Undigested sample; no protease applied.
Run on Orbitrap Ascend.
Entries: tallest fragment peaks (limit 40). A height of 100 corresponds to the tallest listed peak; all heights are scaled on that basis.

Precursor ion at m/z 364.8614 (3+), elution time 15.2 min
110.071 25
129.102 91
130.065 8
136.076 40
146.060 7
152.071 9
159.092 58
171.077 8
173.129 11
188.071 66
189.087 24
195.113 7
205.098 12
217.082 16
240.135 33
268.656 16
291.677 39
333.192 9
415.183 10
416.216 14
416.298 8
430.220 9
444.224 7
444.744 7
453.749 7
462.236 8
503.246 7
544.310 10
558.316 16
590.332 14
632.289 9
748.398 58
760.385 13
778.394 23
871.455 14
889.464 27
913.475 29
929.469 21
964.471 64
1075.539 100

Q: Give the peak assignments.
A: 159.092 immonium W | 205.098 y(1)+ | 333.192 y(2)+ | 415.183 b(4)-NH3+ | 416.216 ESAK internal | 430.220 y(7)-H2O++ | 444.224 y(3)-H2O+ | 444.744 b(8)++ | 462.236 y(3)+ | 503.246 b(5)+ | 590.332 y(4)+ | 748.398 y(6)+ | 760.385 b(7)+ | 871.455 b(8)-NH3+ | 964.471 y(8)+

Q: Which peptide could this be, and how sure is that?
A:
  KSESAKEKW | 99%

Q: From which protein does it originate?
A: Protein PBDC1 (PBDC1, Q9BVG4), residues 93 to 101.

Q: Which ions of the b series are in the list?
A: b5, b7 and b8.